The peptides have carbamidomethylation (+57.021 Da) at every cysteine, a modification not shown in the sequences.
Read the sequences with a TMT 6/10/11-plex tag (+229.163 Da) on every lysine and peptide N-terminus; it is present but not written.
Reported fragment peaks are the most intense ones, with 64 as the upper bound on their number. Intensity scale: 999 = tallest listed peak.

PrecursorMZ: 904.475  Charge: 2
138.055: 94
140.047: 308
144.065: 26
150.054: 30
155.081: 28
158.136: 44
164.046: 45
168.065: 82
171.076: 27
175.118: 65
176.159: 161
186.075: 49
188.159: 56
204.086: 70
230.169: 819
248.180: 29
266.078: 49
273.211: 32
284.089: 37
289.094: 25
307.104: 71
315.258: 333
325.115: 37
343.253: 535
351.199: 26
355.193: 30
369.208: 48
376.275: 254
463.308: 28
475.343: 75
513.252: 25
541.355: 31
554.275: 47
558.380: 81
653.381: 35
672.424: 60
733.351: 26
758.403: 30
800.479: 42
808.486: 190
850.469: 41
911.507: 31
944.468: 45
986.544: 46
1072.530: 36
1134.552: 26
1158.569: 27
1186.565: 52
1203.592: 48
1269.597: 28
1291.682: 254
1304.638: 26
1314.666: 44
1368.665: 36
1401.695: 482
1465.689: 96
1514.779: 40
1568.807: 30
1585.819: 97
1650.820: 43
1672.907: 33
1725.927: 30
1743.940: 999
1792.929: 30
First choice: LPTGCGEQNM[Oxidation]VK
Probability: 99%
Mods: oxidation on M10; Calculated mass: 1806.9374 Da; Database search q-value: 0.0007; Neutral mass: 1806.935 Da; Order not shown by the fragments: P2-T3, G4-C5, G6-E7
Peaks accounted for: whole tag at 230.169; a1+ at 315.258; b1+ at 343.253; y1+ at 376.275; y2+ at 475.343; b3+ at 541.355; y3-CH4SO+ at 558.380; y4-CH4SO+ at 672.424; y11++ at 733.351; b5+ at 758.403; y5-CH4SO+ at 800.479; b7+ at 944.468; y7-CH4SO+ at 986.544; b8+ at 1072.530; a9+ at 1158.569; b9+ at 1186.565; y9-CH4SO+ at 1203.592; b10-CH4SO+ at 1269.597; y10-CH4SO+ at 1304.638; y11-CH4SO+ at 1401.695; y11+ at 1465.689

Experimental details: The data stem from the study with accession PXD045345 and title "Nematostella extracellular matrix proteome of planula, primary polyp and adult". Material from Nematostella vectensis was analysed. Sample conditions: material: decellularized mesoglea (extracellular matrix). The enzyme used for digestion was trypsin. The data come from Q Exactive.